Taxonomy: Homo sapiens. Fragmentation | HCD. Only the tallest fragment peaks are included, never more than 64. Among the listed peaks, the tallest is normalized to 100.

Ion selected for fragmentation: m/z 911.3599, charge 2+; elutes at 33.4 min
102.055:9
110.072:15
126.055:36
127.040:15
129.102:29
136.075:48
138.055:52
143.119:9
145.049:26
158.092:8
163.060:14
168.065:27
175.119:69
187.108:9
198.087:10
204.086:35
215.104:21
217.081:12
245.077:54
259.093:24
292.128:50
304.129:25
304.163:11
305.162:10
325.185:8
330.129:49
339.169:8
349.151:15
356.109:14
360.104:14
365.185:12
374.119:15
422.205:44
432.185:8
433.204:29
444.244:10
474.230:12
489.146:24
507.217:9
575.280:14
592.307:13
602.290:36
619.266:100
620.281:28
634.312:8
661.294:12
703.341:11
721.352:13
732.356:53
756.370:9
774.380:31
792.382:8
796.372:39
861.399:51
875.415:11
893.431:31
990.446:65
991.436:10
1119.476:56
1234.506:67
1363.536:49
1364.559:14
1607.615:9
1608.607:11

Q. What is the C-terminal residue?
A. R (arginine).

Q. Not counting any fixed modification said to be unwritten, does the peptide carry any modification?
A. Negative.

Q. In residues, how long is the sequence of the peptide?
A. Peptide length = 15 residues.

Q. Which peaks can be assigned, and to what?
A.
y5: 619.266
y1: 175.119
y10: 1234.506
y8: 990.446
y9: 1119.476
y6: 732.356
y7: 861.399
y11: 1363.536
b3: 330.129
y3: 433.204
DDEE internal: 489.146
b2: 215.104
DEE internal: 374.119
DDE internal: 360.104
DEE-H2O internal: 356.109
y13 M+1: 1608.607
y2: 304.163
imm(E): 102.055
y13: 1607.615
a2: 187.108
y1-NH3: 158.092

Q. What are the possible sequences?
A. VDDEEDEEELGEEER
Probability: 0.99

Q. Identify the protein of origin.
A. Acidic leucine-rich nuclear phosphoprotein 32 family member A (ANP32A, P39687), residues 219 to 233.